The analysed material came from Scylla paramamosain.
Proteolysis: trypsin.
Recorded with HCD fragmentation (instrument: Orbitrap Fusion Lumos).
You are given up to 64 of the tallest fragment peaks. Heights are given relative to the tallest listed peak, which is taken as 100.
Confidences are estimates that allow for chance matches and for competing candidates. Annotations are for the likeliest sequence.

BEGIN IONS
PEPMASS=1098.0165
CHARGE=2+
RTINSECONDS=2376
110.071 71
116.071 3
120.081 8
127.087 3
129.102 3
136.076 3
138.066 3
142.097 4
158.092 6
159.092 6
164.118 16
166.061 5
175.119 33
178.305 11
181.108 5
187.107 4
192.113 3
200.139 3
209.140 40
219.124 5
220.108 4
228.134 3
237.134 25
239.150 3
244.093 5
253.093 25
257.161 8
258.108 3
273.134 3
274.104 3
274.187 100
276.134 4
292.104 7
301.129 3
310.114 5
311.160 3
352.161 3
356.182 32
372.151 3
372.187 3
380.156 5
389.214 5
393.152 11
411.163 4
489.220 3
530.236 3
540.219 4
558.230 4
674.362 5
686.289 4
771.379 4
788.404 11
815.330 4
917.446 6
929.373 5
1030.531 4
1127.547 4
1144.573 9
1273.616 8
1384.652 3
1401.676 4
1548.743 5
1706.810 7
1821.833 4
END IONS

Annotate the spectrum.
m/z 175.119: y1
m/z 274.187: y2
m/z 389.214: y3
m/z 674.362: y5
m/z 788.404: y6
m/z 917.446: y7
m/z 1030.531: y8
m/z 1144.573: y9
m/z 1273.616: y10
m/z 1401.676: y11
m/z 1548.743: y12
m/z 1706.810: y14
m/z 1821.833: y15
m/z 237.134: b2
m/z 489.220: b4
m/z 158.092: y1-NH3
m/z 257.161: y2-NH3
m/z 372.187: y3-NH3
m/z 771.379: y6-NH3
m/z 1127.547: y9-NH3
m/z 1384.652: y11-NH3
m/z 219.124: b2-H2O
m/z 356.182: b3-H2O
m/z 209.140: a2
m/z 200.139: internal NI-CO
m/z 228.134: internal NI
m/z 244.093: internal EN
m/z 253.093: internal HD
m/z 258.108: internal QE
m/z 273.134: internal NW-CO
m/z 274.104: internal DGT
m/z 276.134: internal FQ
m/z 301.129: internal NW
m/z 310.114: internal HDG
m/z 352.161: internal VHD
m/z 372.151: internal QEN
m/z 411.163: internal HDGT
m/z 110.071: immonium H
m/z 120.081: immonium F
m/z 159.092: immonium W

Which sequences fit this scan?
HVHDGTFQENIENWVDVR
Estimated probability: 99%

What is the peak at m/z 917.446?
The signal at m/z 917.446 is annotated y7: the last 7 residues (ENWVDVR), charge 1+.

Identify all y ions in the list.
y1, y2, y3, y5, y6, y7, y8, y9, y10, y11, y12, y14 and y15.

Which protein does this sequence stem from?
Basement membrane-specific heparan sulfate proteoglycan core protein-like (O3P69_003489, A0AAW0UHW4), residues 2221 to 2238.

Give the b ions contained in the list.
b2 and b4.